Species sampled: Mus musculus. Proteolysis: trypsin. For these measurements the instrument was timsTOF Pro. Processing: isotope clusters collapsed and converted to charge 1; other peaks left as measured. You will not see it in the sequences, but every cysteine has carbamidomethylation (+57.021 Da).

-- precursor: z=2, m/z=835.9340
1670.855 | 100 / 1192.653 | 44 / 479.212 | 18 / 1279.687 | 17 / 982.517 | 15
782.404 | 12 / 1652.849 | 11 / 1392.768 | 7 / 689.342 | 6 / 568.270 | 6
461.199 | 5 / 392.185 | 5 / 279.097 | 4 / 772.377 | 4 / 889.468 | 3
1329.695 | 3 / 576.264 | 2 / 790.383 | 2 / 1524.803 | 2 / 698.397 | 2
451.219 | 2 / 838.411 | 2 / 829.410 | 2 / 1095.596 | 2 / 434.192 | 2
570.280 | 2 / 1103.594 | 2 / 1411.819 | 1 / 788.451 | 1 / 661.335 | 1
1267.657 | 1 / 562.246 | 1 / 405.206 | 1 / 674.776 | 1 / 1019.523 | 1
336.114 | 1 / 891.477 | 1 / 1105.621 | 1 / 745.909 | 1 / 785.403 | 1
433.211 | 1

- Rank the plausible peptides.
  YDLSPITVK(+86.04)YTER
Confidence: 90%
Other contenders: none close

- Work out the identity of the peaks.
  [(405.206, "y_3 +TER"), (568.270, "y_4 +Y"), (782.404, "y_5 +K(+86.04)"), (982.517, "y_7 +TV"), (1095.596, "y_8 +I"), (1192.653, "y_9 +P"), (1279.687, "y_10 +S"), (1392.768, "y_11 +L"), (279.097, "b_2 +YD"), (392.185, "b_3 +L"), (479.212, "b_4 +S"), (576.264, "b_5 +P"), (689.342, "b_6 +I"), (889.468, "b_8 +TV"), (1103.594, "b_9 +K(+86.04)"), (461.199, "b_4-H2O"), (772.377, "b_7-H2O"), (451.219, "a_4"), (1670.855, "prec"), (788.451, "internal-PITVK(+86.04)Y")]

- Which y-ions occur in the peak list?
  y3, y4, y5, y7, y8, y9, y10 and y11.

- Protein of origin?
  Endoplasmic reticulum-Golgi intermediate compartment protein 1 (Ergic1, Q9DC16), residues 233 to 245.

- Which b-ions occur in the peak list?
  b2, b3, b4, b5, b6, b8 and b9.